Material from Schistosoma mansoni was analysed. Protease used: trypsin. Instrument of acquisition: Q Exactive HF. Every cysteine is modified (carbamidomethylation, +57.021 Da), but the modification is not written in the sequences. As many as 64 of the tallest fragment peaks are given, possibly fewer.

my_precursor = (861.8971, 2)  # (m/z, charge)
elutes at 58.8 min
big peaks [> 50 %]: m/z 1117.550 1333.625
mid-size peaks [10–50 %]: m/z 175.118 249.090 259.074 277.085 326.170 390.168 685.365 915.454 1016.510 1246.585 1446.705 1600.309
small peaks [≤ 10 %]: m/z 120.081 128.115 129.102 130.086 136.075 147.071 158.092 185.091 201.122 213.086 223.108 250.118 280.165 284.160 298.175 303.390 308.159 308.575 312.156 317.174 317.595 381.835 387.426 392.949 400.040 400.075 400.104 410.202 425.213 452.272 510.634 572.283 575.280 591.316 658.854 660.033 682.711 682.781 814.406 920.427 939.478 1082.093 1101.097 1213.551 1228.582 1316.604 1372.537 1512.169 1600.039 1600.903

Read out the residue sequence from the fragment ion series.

The 2+ precursor at m/z 861.8971 corresponds to a neutral mass of 1721.780 Da.

y fragments, read from the C-terminus, starting with one water and one proton (19.018):
y1 175.118: +156.100 = R
y3 425.213: +250.095 = a gap that may be S + Y (this step gives no order)
y4 572.283: +147.070 = F
y5 685.365: +113.082 = L/I
y6 814.406: +129.041 = E
y7 915.454: +101.048 = T
y8 1016.510: +101.056 = T
y9 1117.550: +101.040 = T
y10 1246.585: +129.035 = E
y11 1333.625: +87.040 = S
y12 1446.705: +113.080 = L/I
Step from the last y ion to MH+: 276.08 = a gap that may be E + M(+15.99) (this step gives no order)

b series (read from the N-terminus; start 1.007, a proton):
b2 277.085: +276.078 = a gap that may be E + M(+15.99) (this step gives no order)
b3 390.168: +113.083 = L/I

Partial sequence: <gap 276.078>LSETTTELF<gap 250.095>R. Mass does not tell L from I, so L stands for either.

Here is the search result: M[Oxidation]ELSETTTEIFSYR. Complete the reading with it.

276.078 Da is M[Oxidation]E, whose residues add up to 276.078.
250.095 Da is SY, whose residues add up to 250.095.
Peptide mass: 1721.782 Da (calculated).

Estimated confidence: 0.99
Assignments: 1333.625 y11; 1117.550 y9; 390.168 b3; 1446.705 y12; 277.085 b2; 1016.510 y8; 1246.585 y10; 915.454 y7; 685.365 y5; 259.074 b2-H2O; 249.090 a2; 175.118 y1; 326.170 b3-CH4SO; 136.075 Y immonium; 814.406 y6; 572.283 y4; 1228.582 y10-H2O; 1316.604 y11-NH3; 213.086 b2-CH4SO; 425.213 y3; 201.122 int(LS); 158.092 y1-NH3; 120.081 F immonium